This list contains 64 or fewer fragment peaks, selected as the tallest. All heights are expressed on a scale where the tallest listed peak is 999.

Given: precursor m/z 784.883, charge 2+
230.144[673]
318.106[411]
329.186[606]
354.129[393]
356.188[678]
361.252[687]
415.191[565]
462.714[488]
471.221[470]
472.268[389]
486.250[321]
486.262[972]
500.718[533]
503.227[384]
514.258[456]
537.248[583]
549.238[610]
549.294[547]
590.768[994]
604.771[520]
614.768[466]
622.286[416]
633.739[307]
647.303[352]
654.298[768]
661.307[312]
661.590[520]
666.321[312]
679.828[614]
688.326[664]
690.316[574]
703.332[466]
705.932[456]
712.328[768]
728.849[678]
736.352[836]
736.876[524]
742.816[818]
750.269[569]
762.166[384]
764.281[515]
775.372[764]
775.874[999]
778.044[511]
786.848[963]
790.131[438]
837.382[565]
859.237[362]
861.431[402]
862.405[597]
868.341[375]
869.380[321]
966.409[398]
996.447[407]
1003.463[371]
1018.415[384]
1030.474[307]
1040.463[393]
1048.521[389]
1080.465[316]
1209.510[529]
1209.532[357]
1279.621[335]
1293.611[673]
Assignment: PPGYVGHEEGGQLTK (99%)
Modified residues: none | Calculated mass: 1567.7631 Da | Share of listed intensity explained: 27% | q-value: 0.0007
Peaks accounted for:
- y3+, 361.252
- y8+, 861.431
- y14++, 736.352
- b4+, 415.191
- b5+, 514.258
- b8+, 837.382
- b9+, 966.409
- b11+, 1080.465
- b12++, 604.771
- b13++, 661.307
- y2-H2O+, 230.144
- y4-NH3+, 472.268
- b7-H2O+, 690.316
- b10-H2O++, 503.227
- b14-NH3++, 703.332
- precursor-H2O++, 775.874
- internal-GGQL, 356.188

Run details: Sample details: organism: Macaca fascicularis; material: sperm. Proteins were proteolysed with trypsin. The measurements were made on timsTOF Pro.